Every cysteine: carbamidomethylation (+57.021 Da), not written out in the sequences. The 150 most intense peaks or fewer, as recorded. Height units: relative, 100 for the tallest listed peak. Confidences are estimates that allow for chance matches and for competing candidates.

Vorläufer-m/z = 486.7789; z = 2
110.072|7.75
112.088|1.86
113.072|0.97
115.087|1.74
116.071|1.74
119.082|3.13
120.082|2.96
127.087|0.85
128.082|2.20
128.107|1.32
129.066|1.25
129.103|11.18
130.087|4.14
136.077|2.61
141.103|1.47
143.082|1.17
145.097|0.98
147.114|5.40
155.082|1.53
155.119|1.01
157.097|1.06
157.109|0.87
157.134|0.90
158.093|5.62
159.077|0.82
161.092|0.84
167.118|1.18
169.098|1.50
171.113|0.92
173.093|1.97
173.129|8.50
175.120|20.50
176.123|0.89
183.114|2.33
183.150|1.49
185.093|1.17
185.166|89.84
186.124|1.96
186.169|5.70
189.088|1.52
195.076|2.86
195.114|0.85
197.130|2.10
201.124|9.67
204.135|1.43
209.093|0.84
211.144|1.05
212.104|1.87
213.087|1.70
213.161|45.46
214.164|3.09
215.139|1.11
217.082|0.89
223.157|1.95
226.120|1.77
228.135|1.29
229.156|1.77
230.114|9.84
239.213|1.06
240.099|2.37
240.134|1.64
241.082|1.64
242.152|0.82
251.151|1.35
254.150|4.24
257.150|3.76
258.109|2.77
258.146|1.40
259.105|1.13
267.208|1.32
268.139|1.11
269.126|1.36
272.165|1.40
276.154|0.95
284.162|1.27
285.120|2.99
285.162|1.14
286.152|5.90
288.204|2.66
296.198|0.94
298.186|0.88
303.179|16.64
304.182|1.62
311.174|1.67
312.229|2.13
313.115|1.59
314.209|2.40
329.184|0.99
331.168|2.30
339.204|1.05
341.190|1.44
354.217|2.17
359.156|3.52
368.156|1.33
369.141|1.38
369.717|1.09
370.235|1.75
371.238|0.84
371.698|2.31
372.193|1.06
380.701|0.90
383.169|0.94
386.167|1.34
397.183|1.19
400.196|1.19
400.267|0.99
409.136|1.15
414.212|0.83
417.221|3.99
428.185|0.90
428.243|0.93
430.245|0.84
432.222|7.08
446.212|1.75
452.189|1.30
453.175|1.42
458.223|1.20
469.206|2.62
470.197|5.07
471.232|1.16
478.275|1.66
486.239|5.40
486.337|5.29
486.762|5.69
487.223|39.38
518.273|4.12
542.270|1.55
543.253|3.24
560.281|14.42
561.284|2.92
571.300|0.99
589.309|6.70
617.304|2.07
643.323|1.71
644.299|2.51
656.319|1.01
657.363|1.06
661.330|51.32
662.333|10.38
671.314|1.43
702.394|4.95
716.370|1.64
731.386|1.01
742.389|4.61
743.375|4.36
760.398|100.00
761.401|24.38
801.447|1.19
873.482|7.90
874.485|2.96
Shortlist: {"VIVTQEQR": 0.99}
Mods: none
Mass error: +3.3 ppm
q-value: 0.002
Taxon: Homo sapiens
Neutral mass: 971.543 Da
Specificity: one end was not made by the enzyme
Ions assigned: 112.09 is R-NH3 immonium, 157.11 is y1-H2O, 158.09 is y1-NH3, 173.13 is int(VT-CO), 175.12 is y1, 176.12 is y1 isotope, 183.11 is int(VT-H2O), 185.17 is a2, 186.17 is a2 isotope, 201.12 is int(VT), 212.10 is int(TQ-H2O), 213.16 is b2, 214.16 is b2 isotope, 230.11 is int(TQ), 240.10 is int(QE-H2O), 258.11 is int(QE), 286.15 is y2-NH3, 296.20 is int(IVT-H2O), 303.18 is y2, 304.18 is y2 isotope, 311.17 is int(VTQ-H2O), 312.23 is b3, 314.21 is int(IVT), 329.18 is int(VTQ), 331.17 is y5++, 359.16 is int(TQE), 368.16 is int(QEQ-H2O), 371.70 is y6-H2O++, 372.19 is y6-NH3++, 380.70 is y6++, 386.17 is int(QEQ), 414.21 is y3-H2O, 428.24 is y7-H2O++, 432.22 is y3, 458.22 is int(VTQE), 542.27 is y4-H2O, 543.25 is y4-NH3, 560.28 is y4, 561.28 is y4 isotope, 643.32 is y5-H2O, 644.30 is y5-NH3, 661.33 is y5, 662.33 is y5 isotope, 742.39 is y6-H2O, 743.38 is y6-NH3, 760.40 is y6, 761.40 is y6 isotope, 873.48 is y7, 874.49 is y7 isotope

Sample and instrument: Source species: Homo sapiens. The proteins underwent trypsin digestion. Spectra from Q Exactive, fragmentation method HCD.